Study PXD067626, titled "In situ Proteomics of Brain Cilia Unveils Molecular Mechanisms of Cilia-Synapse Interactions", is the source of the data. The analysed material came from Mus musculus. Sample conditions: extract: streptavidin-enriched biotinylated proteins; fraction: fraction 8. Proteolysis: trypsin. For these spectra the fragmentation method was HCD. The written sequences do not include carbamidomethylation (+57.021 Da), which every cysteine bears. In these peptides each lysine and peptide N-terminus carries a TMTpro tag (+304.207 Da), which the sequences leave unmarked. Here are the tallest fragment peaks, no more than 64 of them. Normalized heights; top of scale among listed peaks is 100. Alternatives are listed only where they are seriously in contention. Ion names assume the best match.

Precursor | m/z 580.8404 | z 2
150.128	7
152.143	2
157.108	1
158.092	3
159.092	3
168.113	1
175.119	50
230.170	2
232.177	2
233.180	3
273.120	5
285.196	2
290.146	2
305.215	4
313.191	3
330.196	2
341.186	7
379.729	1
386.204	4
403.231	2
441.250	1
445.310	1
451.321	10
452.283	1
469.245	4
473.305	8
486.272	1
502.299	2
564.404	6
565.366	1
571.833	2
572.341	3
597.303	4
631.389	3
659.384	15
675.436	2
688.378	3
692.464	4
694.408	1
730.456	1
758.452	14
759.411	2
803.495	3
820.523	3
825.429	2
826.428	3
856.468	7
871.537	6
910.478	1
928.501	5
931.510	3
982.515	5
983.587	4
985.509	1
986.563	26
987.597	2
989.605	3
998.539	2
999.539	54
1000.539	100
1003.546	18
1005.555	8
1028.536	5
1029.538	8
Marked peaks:
175.12,y1 +R
290.15,y2 +D
403.23,y3 +L
502.30,y4 +V
688.38,y5 +W
759.41,y6 +A
473.31,b2 +PA
659.38,b3 +W
758.45,b4 +V
871.54,b5 +L
986.56,b6 +D
157.11,y1-H2O
158.09,y1-NH3
273.12,y2-NH3
386.20,y3-NH3
445.31,a2
631.39,a3
730.46,a4
571.83,precursor-H2O(2+)
159.09,immonium W
305.22,cleaved tag
Interpretation: PAWVLDR 0.99
Modified residues: only the fixed ones | Formula: C48[13C]7H86N12[15N]2O13 | Monoisotopic mass: 1159.6674 Da | Bonds covered: 6 of 6 | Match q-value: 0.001 | Residues the ladder does not order: none